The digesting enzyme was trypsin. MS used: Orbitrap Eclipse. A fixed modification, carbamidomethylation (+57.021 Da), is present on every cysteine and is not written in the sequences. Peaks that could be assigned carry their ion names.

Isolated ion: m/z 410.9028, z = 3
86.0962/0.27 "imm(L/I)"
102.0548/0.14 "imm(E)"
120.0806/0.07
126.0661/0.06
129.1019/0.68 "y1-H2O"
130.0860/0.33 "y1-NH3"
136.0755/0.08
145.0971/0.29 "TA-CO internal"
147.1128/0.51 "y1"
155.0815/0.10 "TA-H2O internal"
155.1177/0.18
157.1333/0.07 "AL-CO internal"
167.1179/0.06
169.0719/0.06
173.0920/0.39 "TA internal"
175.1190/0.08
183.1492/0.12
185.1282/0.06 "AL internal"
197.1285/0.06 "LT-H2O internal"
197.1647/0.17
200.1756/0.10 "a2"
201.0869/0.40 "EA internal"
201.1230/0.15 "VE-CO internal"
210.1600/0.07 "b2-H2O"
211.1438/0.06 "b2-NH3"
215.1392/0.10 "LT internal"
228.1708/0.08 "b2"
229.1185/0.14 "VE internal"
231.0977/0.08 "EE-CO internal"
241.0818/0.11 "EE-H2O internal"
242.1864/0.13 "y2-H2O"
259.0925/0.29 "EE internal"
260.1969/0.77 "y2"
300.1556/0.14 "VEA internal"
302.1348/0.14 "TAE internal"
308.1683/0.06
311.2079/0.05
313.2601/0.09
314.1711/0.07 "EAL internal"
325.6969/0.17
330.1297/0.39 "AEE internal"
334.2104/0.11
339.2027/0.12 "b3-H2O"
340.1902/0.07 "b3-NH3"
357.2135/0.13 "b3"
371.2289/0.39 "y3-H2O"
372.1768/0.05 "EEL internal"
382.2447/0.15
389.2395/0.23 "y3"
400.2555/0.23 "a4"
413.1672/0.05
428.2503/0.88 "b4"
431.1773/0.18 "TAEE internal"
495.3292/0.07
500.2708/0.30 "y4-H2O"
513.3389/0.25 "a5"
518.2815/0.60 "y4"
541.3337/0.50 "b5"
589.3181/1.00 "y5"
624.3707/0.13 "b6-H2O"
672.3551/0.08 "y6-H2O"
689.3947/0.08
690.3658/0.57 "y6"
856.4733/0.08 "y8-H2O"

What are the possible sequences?
KVEALTAEELK (very high, 99%)

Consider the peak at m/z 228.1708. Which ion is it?
The ion b2 gives the peak at m/z 228.1708; it corresponds to the first 2 residues (KV), charge 1+.

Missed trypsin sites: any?
n = 1; after K1.

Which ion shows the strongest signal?
Ion y5 is the peak at m/z 589.3181: the last 5 residues (AEELK), charge 1+.